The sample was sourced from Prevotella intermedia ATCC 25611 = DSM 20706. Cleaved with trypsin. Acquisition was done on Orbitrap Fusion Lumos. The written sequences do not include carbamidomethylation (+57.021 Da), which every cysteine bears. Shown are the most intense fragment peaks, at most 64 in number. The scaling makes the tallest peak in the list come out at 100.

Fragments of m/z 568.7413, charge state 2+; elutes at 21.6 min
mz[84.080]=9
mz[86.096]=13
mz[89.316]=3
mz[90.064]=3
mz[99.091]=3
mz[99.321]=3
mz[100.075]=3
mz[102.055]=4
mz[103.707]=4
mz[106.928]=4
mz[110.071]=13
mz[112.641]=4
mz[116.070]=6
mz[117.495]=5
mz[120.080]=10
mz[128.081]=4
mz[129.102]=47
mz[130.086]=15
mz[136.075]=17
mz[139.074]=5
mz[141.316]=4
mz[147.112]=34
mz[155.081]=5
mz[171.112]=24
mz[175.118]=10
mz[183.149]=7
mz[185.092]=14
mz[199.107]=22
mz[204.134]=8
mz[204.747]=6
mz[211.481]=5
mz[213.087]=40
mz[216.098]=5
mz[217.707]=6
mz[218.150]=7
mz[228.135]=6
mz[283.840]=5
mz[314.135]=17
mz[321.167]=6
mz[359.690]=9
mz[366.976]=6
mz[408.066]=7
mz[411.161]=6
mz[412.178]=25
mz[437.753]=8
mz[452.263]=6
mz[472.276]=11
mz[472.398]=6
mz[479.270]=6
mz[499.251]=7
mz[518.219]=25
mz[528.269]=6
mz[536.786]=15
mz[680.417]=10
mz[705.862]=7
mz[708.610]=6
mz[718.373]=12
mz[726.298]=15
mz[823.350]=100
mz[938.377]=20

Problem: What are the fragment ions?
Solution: y(1) +K (147.112); y(6) (726.298); y(7) +P (823.350); y(7)++ (412.178); y(8) +D (938.377); y(9)++ +P (518.219); b(2) +TP (199.107); b(3) +D (314.135); y(1)-H2O (129.102); y(1)-NH3 (130.086); a(2) (171.112); int PS (185.092); int PD (213.087); immonium K-NH3 (84.080); immonium E (102.055)

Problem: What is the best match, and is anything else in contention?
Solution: TPDPSDM[+15.9949]ETK (99%)

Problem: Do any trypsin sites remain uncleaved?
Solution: Zero missed sites.

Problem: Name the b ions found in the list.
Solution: b2 and b3.